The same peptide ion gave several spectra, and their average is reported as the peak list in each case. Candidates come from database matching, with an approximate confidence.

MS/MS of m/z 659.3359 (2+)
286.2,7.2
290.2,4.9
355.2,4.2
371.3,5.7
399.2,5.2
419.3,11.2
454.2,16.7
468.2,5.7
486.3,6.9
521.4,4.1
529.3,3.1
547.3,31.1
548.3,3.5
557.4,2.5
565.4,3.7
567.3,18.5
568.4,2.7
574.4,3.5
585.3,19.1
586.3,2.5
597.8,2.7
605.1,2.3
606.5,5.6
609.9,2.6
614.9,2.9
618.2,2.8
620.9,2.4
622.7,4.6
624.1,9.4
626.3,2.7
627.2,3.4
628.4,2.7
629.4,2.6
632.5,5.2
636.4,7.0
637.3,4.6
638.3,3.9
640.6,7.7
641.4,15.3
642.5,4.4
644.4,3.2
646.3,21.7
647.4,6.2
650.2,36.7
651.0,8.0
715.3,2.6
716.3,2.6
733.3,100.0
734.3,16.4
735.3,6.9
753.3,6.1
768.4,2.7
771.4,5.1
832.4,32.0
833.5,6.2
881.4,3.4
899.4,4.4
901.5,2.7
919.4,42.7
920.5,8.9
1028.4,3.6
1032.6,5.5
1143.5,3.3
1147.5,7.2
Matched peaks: 733.3 y6, 919.4 y8, 650.2 prec-H2O++, 832.4 y7, 547.3 y4, 646.3 y5, 585.3 b6, 567.3 b6-H2O, 734.3 y6 isotope, 419.3 y3, 920.5 y8 isotope, 1147.5 y10, 286.2 b3, 486.3 b5, 833.5 y7 isotope, 647.4 y5 isotope, 753.3 b8-H2O, 468.2 b5-H2O, 371.3 a4, 1032.6 y9, 399.2 b4, 771.4 b8, 290.2 y2, 899.4 b9, 548.3 y4 isotope, 881.4 b9-H2O, 1143.5 b11, 529.3 y4-H2O, 568.4 b6-H2O isotope, 901.5 y8-H2O, 716.3 y6-NH3, 715.3 y6-H2O, 586.3 b6 isotope
Candidate sequences:
1. VADLSVSVQEDR, 0.99
Formula: C54H92N16O22
Theoretical neutral mass: 1316.6572 Da
Explained intensity: 74%
Cleavages seen: 10 of 11
Residues the ladder does not order: V1-A2

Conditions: Species of origin: Schizosaccharomyces pombe. Dissociation method: CID. The fragment scans are low resolution (about ±0.5 m/z).